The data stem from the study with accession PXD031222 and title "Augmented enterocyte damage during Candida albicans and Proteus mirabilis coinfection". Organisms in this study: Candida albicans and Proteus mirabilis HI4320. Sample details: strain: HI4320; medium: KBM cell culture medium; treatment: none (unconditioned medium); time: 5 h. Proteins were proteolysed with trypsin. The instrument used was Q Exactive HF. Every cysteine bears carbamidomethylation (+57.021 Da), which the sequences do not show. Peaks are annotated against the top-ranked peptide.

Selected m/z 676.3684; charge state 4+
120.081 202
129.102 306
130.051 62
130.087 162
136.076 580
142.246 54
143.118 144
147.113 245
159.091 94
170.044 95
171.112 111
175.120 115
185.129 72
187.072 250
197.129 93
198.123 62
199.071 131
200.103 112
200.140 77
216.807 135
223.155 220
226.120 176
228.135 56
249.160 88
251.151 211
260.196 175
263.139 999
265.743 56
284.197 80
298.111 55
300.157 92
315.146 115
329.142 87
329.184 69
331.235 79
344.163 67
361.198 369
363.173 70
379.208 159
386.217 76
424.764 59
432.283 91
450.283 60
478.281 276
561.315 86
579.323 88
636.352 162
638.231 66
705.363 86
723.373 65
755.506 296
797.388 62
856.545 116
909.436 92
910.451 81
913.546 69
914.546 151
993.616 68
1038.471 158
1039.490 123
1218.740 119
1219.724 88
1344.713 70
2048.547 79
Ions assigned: y1 +K at 147.113, y2 +I at 260.196, y3 +A at 331.235, y4 +T at 432.283, y7 +PLL at 755.506, y8 +T at 856.545, y9 +H at 993.616, y11 +PQ at 1218.740, b2 +HI at 251.151, b3 +Q at 379.208, b4 +V at 478.281, b5 +T at 579.323, b6 +G at 636.352, b7 +S at 723.373, b9 +EG at 909.436, b10 +E at 1038.471, y1-H2O at 129.102, y1-NH3 at 130.087, b3-H2O at 361.198, b5-H2O at 561.315, b7-H2O at 705.363, a2 at 223.155, a4 at 450.283, int. LG-CO at 143.118, int. LG at 171.112, int. AI at 185.129, int. EG at 187.072, int. PQ-CO at 198.123, int. QV-CO at 200.140, int. PQ at 226.120, int. QV at 228.135, int. LGI at 284.197, int. GEL at 300.157, int. QVT at 329.184, Imm-Y at 136.076
Sequence: HIQVTGSEGELGIYPQHTPLLTAIK
Probability: 0.99
Also possible: nothing close
PTMs: none | Molecular formula: C122H196N32O37 | Theoretical neutral mass: 2701.4439 Da | Cleavages seen: 16 of 24 | Taxon: Proteus mirabilis | Order not fixed by the main ion series: H1-I2, E8-G9, L11-Y14, P15-Q16, P19-L21